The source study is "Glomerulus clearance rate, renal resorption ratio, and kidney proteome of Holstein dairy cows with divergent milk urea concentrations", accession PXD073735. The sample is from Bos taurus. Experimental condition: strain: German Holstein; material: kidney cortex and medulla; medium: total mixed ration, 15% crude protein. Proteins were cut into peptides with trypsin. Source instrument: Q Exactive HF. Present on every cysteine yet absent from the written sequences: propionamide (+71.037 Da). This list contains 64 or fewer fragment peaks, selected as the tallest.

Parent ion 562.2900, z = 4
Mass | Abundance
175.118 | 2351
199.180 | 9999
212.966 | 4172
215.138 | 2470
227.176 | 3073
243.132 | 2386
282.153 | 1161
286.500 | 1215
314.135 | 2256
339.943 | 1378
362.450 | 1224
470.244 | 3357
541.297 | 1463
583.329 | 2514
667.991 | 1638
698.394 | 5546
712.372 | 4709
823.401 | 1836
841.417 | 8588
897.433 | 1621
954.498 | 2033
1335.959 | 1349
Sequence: LLEEASKYEQTIEELSHAR
Confidence: 90%
Other contenders: none
Modifications: none; Molecular formula: C97H156N26O35; Calculated monoisotopic mass: 2245.1226 Da; Protein: Thyroid hormone receptor interactor 11 (TRIP11, A0A3Q1MQ84); Residues: 731-749; Neutral mass: 2245.131 Da
Matched peaks:
175.118  y1
470.244  y4
583.329  y5
712.372  y6
841.417  y7
954.498  y8
227.176  b2
823.401  y7-H2O
199.180  a2
215.138  TI internal
243.132  LE internal